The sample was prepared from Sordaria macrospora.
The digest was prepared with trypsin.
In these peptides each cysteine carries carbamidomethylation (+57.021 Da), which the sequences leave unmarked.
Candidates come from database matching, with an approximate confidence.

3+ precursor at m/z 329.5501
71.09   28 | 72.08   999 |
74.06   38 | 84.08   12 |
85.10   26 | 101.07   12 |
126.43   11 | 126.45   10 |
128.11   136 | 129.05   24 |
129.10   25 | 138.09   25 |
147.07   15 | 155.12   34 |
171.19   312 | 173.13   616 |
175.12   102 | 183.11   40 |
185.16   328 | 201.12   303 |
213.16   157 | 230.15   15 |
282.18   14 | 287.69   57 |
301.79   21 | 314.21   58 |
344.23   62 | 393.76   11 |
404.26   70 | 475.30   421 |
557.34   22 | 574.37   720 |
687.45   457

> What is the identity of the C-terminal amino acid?
Arginine, symbol R.

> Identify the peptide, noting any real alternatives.
- VTVIVATKR - 99%

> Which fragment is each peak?
72.08 imm(V)
74.06 imm(T)
84.08 imm(K-NH3)
173.13 a2
175.12 y1
183.11 b2-H2O
185.16 int VI-CO
201.12 b2
213.16 int VI
230.15 int TK
282.18 b3-H2O
287.69 y5²⁺
314.21 int TVI
344.23 y6²⁺
393.76 y7²⁺
404.26 y3
475.30 y4
557.34 y5-NH3
574.37 y5
687.45 y6

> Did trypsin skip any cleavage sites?
Missed cleavages: 1; C-terminal to K8.

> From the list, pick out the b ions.
b2.